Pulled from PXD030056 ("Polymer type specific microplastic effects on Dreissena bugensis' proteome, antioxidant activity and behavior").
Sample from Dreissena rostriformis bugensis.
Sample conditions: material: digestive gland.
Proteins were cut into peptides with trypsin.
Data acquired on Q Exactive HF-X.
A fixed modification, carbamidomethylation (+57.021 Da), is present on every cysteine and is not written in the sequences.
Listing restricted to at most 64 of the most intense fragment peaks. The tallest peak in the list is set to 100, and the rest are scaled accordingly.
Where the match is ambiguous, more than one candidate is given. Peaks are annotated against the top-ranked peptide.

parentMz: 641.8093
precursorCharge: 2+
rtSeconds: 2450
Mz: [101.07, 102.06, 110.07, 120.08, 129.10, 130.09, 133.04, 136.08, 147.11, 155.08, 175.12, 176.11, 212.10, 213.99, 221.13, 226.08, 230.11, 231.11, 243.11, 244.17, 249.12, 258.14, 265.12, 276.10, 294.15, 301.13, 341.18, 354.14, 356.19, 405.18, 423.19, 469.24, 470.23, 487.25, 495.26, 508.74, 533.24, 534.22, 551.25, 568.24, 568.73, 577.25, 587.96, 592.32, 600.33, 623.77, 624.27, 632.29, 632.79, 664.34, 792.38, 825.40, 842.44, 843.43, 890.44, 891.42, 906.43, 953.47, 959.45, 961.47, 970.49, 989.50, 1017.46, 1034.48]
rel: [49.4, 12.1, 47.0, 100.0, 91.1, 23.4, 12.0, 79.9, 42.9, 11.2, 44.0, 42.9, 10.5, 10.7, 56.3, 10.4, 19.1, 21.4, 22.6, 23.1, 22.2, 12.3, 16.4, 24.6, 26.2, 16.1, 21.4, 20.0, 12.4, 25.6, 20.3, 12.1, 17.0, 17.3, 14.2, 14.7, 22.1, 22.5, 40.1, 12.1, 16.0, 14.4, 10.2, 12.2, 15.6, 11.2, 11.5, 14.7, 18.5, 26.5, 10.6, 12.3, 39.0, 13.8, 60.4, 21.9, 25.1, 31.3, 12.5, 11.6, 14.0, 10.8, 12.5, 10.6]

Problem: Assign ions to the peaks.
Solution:
Imm-Q	101.07
Imm-E	102.06
Imm-F	120.08
y1-18	129.10
y1-17	130.09
y1	147.11
a2	221.13
b2-18	231.11
b2	249.12
y2	294.15
internal-NQI	356.19
y3-18	405.18
y3	423.19
y4-64	487.25
y8-18(2+)	508.74
y4-18	533.24
y4-17	534.22
y4	551.25
y5-64	600.33
y5	664.34
y7-64	842.44
y7	906.43
y8-64	970.49
y8-17	1017.46
y8	1034.48

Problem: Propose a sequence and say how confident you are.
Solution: FTQNQIQEM(ox)K, probability 99%

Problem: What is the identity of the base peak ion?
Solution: m/z 120.08 is identified as Imm-F, representing the immonium ion of phenylalanine.

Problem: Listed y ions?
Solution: y1, y2, y3, y4, y5, y7 and y8.

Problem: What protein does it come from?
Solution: EF-hand domain-containing protein (DPMN_165313, A0A9D4EWM5, Dreissena polymorpha), residues 19 to 28.